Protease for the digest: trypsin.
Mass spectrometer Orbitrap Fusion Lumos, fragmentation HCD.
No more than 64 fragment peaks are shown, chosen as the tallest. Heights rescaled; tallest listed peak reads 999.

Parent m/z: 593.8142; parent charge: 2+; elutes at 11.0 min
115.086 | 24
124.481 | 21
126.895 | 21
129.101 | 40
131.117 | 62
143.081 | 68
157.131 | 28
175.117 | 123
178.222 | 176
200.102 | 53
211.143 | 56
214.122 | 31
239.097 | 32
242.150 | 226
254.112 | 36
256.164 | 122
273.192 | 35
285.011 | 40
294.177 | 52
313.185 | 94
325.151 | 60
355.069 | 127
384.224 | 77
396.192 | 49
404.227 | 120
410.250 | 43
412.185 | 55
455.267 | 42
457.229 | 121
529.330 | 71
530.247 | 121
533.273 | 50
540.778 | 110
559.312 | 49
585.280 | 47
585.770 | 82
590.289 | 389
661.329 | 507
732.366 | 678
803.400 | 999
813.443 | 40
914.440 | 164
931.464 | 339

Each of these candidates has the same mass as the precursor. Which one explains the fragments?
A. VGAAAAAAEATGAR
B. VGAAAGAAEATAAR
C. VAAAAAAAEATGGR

Answer: C
b and y ion matches: 2 for A, 1 for B and 9 for C.

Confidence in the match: 0.99
Annotated peaks: 115.086 internal-AA-CO, 143.081 internal-AA, 175.117 y1, 242.150 b3, 313.185 b4, 384.224 b5, 455.267 b6, 590.289 y6, 661.329 y7, 732.366 y8, 803.400 y9